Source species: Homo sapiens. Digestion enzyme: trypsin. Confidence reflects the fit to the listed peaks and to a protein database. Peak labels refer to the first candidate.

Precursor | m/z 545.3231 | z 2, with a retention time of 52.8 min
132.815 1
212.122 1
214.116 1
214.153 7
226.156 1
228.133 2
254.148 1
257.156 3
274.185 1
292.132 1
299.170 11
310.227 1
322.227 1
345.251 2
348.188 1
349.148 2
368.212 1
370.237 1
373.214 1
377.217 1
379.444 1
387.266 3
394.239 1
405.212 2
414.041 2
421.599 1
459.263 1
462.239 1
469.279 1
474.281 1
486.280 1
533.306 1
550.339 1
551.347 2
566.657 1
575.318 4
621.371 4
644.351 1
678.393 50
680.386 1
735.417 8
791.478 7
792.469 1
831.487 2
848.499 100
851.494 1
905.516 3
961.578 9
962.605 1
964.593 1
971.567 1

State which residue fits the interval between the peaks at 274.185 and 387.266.
The difference is 113.081, which corresponds to leucine or isoleucine (L/I), residue mass 113.084.

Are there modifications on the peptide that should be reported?
Reportable modification: yes; carbamidomethylation on the N-terminus.

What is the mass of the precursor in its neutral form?
It comes to 1088.632 Da, via (m/z − 1.00728) × 2.

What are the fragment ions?
214.153: a(2); 228.133: int(GIG); 257.156: y(2)-NH3; 274.185: y(2); 299.170: b(3); 387.266: y(3); 394.239: b(4)-H2O; 405.212: int(IGAY); 469.279: b(5); 533.306: y(4)-NH3; 550.339: y(4); 621.371: y(5); 678.393: y(6); 791.478: y(7); 831.487: y(8)-NH3; 848.499: y(8); 961.578: y(9)

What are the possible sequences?
[Carbamidomethyl]-AIGIGAYLVR, probability 0.90

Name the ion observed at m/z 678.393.
You are looking at y(6) at m/z 678.393, which corresponds to the last 6 residues (GAYLVR), charge 1+.

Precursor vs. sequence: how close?
The calculated m/z equals 545.3244; accordingly, the error equals -2.4 ppm.

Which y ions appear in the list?
y2, y3, y4, y5, y6, y7, y8 and y9.